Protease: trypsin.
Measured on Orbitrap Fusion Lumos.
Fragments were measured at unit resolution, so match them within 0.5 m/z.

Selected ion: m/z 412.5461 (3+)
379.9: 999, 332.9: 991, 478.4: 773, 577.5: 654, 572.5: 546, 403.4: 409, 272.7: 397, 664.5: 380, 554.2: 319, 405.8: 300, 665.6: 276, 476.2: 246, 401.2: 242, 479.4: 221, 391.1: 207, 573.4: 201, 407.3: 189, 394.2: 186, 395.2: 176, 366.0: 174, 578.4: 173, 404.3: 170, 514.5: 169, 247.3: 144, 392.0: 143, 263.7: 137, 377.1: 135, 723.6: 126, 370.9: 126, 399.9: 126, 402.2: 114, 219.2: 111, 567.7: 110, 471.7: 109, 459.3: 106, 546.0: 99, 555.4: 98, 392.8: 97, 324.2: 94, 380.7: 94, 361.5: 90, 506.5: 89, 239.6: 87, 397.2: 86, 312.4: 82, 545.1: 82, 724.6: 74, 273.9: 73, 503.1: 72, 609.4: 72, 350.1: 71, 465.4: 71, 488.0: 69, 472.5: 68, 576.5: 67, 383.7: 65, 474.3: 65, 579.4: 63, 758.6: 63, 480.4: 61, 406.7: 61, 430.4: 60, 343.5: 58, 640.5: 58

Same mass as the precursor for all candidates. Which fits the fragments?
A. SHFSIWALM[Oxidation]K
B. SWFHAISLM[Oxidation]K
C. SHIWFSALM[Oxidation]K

A, peptide SHFSIWALM[Oxidation]K.

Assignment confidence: high
Assignments: 379.9: b6^2; 332.9: y5^2; 478.4: y4; 572.5: b5; 664.5: y5; 479.4: y4+i; 573.4: b5+i; 407.3: y3; 459.3: b4; 506.5: y8^2; 758.6: b6